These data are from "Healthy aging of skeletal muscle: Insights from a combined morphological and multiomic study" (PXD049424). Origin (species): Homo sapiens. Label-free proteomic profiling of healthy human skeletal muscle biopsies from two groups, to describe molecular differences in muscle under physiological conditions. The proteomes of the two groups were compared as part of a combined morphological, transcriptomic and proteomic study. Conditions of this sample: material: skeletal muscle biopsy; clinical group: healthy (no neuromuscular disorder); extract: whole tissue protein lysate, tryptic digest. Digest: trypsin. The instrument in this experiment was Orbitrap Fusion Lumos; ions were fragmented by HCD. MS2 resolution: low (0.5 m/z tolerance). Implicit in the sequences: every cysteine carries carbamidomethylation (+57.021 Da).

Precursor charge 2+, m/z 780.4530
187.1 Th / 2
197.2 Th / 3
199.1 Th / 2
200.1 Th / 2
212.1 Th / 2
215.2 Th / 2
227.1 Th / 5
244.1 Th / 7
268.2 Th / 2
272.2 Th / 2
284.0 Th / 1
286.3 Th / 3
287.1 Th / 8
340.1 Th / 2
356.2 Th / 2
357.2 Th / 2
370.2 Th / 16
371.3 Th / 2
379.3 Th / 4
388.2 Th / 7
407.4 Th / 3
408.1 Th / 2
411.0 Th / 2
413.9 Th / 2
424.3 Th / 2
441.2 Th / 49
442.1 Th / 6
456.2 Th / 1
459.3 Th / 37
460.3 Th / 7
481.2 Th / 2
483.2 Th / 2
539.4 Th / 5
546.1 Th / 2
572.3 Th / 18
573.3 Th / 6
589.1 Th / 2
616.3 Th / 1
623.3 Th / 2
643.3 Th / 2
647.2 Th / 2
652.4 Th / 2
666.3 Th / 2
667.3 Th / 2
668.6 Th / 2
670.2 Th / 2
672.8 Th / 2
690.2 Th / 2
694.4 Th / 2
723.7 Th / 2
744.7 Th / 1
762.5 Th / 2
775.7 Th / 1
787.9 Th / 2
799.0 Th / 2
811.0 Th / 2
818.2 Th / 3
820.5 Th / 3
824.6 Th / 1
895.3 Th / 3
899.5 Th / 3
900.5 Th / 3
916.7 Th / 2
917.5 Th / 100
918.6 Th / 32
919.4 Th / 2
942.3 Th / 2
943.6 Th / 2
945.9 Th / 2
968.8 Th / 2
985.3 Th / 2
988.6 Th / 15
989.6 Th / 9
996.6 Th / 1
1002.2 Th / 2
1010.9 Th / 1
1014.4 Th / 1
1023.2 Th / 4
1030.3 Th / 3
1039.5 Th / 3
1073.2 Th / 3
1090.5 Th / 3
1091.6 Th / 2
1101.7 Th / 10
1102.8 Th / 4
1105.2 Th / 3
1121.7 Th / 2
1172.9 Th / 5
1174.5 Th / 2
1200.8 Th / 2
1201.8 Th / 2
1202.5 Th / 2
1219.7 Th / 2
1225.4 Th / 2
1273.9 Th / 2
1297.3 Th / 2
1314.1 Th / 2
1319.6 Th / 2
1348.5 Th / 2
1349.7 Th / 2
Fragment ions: 272.2 -> y2, 539.4 -> y5, 652.4 -> y6, 820.5 -> y8, 917.5 -> y9, 988.6 -> y10, 1101.7 -> y11, 287.1 -> b2, 388.2 -> b3, 572.3 -> b5, 899.5 -> y9-H2O, 900.5 -> y9-NH3, 370.2 -> b3-H2O, 441.2 -> b4-H2O, 459.3 -> b4 or y9(2+), 371.3 -> b3-H2O isotope, 573.3 -> b5 isotope, 918.6 -> y9 isotope, 989.6 -> y10 isotope, 1102.8 -> y11 isotope
Match: [Acetyl]-MLTALAPPALPGIPR
Confidence in the match: secure
Modifications: acetylation on the N-terminus
Chemical formula: C72H122N18O18S
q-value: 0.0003
From protein: Proline-rich basic protein 1 (PROB1, E7EW31)
Residues: 1-15
Organism: Homo sapiens